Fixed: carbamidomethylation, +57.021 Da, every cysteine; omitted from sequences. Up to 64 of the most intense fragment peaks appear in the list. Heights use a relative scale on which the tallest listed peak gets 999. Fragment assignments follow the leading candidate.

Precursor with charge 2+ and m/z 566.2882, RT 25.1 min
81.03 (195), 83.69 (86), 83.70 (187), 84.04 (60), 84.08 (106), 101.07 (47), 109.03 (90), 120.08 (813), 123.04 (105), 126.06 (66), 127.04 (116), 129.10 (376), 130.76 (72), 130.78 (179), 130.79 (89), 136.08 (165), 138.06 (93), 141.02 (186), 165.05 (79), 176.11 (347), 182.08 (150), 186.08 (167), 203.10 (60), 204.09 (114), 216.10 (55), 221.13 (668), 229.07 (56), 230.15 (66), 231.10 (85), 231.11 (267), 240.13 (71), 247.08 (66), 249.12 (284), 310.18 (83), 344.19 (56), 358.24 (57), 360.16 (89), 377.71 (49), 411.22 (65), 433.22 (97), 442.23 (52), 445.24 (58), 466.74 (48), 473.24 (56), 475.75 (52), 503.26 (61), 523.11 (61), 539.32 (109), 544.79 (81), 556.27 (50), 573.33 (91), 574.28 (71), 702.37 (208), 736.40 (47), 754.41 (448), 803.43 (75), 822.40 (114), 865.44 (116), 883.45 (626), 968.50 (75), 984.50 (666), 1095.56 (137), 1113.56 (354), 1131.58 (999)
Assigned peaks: y1+ 182.08; y2+ 310.18; y3+ 411.22; y4+ 539.32; y6+ 754.41; y6++ 377.71; y7+ 883.45; y7++ 442.23; y8+ 984.50; b2+ 249.12; b7+ 822.40; b8++ 475.75; y6-H2O+ 736.40; y7-H2O+ 865.44; y7-H2O++ 433.22; b2-H2O+ 231.11; b3-H2O+ 360.16; b8-H2O++ 466.74; a2+ 221.13; int TE-CO 203.10; int SQ 216.10; int KT 230.15; int TE 231.10; int SQK 344.19; int KTK 358.24; int SQKT 445.24; int ESQK 473.24; imm. E-H2O 84.04; imm. K-NH3 84.08; imm. Q 101.07; imm. F 120.08; imm. Y 136.08
Call: FTESQKTKY
Certainty: confident
Theoretical neutral mass: 1130.5608 Da; Error: +0.9 ppm; Intensity explained: 53%; Bond coverage: 7 of 8; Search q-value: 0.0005; Organism: Homo sapiens; Precursor neutral mass: 1130.562 Da; Residues the ladder does not order: S4-Q5

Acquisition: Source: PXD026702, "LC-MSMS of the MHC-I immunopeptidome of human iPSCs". The origin of the sample is Homo sapiens. Cell pellets lysed in detergent buffer, MHC-I complexes immunoprecipitated with W6/32 beads, acid-eluted, peptides desalted on C18 stage tips; nanoLC C18 (56 or 106 min gradient) on Q Exactive HF, positive mode, top-20 DDA. Was there a digestion step? No, the peptides were measured without protease treatment. Spectra from Q Exactive HF.